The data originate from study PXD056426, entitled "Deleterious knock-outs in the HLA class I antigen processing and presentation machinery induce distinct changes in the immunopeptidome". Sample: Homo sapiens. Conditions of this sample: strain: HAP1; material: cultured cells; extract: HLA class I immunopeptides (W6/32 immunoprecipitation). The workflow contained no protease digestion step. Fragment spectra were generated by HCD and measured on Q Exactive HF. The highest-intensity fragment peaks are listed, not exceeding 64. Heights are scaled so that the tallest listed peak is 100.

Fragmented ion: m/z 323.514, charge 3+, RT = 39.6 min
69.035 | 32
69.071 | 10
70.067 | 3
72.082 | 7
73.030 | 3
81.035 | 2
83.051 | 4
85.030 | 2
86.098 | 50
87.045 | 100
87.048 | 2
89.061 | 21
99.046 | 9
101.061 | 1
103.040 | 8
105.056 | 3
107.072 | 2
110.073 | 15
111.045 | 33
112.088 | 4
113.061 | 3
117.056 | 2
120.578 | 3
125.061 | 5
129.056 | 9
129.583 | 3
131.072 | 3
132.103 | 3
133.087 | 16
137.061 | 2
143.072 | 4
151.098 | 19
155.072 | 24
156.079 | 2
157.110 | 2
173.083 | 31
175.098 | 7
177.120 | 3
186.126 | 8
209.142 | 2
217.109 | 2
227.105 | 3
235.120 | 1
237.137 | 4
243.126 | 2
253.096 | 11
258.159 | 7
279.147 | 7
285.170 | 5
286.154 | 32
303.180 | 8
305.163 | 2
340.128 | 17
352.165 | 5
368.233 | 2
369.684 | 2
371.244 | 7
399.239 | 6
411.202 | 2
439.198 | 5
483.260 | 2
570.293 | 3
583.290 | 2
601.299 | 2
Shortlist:
* REISDHVL [almost certain]
Calculated monoisotopic mass: 967.5087 Da | Bonds covered: 6 of 7 | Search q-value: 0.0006 | Protein: DNA replication licensing factor MCM3 (MCM3, P25205) | Taxon: Homo sapiens | Measured neutral mass: 967.520 Da
What each peak is:
69.035 | 32 ?
69.071 | 10 ?
70.067 | 3 ?
72.082 | 7 imm. V
73.030 | 3 ?
81.035 | 2 ?
83.051 | 4 ?
85.030 | 2 ?
86.098 | 50 imm. L/I
87.045 | 100 ?
87.048 | 2 ?
89.061 | 21 ?
99.046 | 9 ?
101.061 | 1 ?
103.040 | 8 ?
105.056 | 3 ?
107.072 | 2 ?
110.073 | 15 imm. H
111.045 | 33 ?
112.088 | 4 imm. R-NH3
113.061 | 3 ?
117.056 | 2 ?
120.578 | 3 ?
125.061 | 5 ?
129.056 | 9 ?
129.583 | 3 ?
131.072 | 3 ?
132.103 | 3 y1
133.087 | 16 ?
137.061 | 2 ?
143.072 | 4 ?
151.098 | 19 ?
155.072 | 24 ?
156.079 | 2 ?
157.110 | 2 ?
173.083 | 31 ?
175.098 | 7 ?
177.120 | 3 ?
186.126 | 8 ?
209.142 | 2 ?
217.109 | 2 ?
227.105 | 3 ?
235.120 | 1 ?
237.137 | 4 ?
243.126 | 2 ?
253.096 | 11 ?
258.159 | 7 a2
279.147 | 7 ?
285.170 | 5 ?
286.154 | 32 b2
303.180 | 8 ?
305.163 | 2 ?
340.128 | 17 internal-SDH
352.165 | 5 internal-DHV
368.233 | 2 y3
369.684 | 2 b6^2+
371.244 | 7 a3
399.239 | 6 b3
411.202 | 2 ?
439.198 | 5 internal-SDHV
483.260 | 2 y4
570.293 | 3 y5
583.290 | 2 b5-H2O
601.299 | 2 b5